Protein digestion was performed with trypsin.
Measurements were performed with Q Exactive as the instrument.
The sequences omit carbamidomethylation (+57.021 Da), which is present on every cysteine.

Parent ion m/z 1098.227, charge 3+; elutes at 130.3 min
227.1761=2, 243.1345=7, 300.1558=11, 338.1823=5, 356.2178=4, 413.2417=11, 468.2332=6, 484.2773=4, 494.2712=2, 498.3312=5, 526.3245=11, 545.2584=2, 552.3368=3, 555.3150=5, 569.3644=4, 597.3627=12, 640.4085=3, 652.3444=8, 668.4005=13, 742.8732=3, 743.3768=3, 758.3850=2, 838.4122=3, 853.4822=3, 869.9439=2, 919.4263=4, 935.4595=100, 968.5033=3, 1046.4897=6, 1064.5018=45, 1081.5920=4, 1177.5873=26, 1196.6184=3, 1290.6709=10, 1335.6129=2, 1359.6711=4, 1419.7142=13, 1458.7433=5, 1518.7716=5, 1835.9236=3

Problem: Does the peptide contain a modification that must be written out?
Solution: No modification to report.

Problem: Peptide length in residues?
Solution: 32 residues long.

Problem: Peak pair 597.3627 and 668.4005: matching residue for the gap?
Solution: Subtraction gives 71.0378, which matches the residue mass of alanine (A) (71.0371).

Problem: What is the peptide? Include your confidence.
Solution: GLELLAAGQDIDYVGATSVELIEPGESAGVYR, confident

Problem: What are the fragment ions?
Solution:
- LL internal, 227.18
- LE internal, 243.13
- b3, 300.16
- y2, 338.18
- LEL internal, 356.22
- b4, 413.24
- y9²⁺, 468.23
- y4, 494.27
- a5, 498.33
- b5, 526.32
- a6, 569.36
- b6, 597.36
- a7, 640.41
- y6, 652.34
- b7, 668.40
- y8, 838.41
- b9, 853.48
- y9, 935.46
- b10, 968.50
- y10-H2O, 1046.49
- y10, 1064.50
- b11, 1081.59
- y11, 1177.59
- b12, 1196.62
- y12, 1290.67
- b13, 1359.67
- y13, 1419.71
- b14, 1458.74
- y14, 1518.77

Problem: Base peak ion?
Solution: m/z 935.4595, ion y9, the last 9 residues (PGESAGVYR), charge 1+.

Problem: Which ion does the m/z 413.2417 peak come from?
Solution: At m/z 413.2417 the ion is b4, which denotes the first 4 residues (GLEL), charge 1+.

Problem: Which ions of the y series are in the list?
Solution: y2, y4, y6, y8, y9, y10, y11, y12, y13 and y14.

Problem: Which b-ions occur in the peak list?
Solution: b3, b4, b5, b6, b7, b9, b10, b11, b12, b13 and b14.